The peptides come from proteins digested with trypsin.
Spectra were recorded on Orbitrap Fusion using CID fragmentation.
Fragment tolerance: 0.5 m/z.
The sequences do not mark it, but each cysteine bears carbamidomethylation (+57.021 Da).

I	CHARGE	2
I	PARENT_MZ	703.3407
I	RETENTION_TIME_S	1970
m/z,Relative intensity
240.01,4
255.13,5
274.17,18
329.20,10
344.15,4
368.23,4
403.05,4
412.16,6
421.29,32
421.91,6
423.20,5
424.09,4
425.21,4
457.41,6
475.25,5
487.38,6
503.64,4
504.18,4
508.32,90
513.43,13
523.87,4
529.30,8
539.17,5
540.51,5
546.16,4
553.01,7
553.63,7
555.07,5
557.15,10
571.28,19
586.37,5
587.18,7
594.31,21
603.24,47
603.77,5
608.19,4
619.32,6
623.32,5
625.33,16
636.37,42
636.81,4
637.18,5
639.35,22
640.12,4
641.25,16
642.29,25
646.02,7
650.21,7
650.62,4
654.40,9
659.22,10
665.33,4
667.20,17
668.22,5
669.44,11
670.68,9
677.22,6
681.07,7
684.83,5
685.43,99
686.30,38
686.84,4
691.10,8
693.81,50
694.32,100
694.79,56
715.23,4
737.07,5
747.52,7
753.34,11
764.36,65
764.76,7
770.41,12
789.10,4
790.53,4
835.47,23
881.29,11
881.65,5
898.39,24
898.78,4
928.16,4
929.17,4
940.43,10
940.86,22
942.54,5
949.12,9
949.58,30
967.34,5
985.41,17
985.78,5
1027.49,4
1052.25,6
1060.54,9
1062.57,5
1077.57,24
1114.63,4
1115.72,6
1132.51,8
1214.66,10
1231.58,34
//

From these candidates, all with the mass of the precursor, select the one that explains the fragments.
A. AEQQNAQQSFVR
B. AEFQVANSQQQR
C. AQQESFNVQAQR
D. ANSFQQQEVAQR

Answer: A (AEQQNAQQSFVR). Matched fragment ions of the b and y series: 21 for A, 5 for B, 8 for C and 2 for D.

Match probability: 0.99
Fragment ions:
m/z 694.32: precursor-H2O^2
m/z 508.32: y4
m/z 764.36: y6
m/z 603.24: y10^2
m/z 636.37: y5
m/z 1231.58: b11
m/z 421.29: y3
m/z 949.58: y8
m/z 642.29: b6
m/z 1077.57: y9
m/z 898.39: b8
m/z 835.47: y7
m/z 594.31: y10-H2O^2
m/z 571.28: b5
m/z 274.17: y2
m/z 985.41: b9
m/z 625.33: b6-NH3
m/z 770.41: b7
m/z 753.34: b7-NH3
m/z 329.20: b3
m/z 1214.66: b11-NH3
m/z 1060.54: y9-NH3
m/z 1132.51: b10
m/z 619.32: y5-NH3
m/z 475.25: y8^2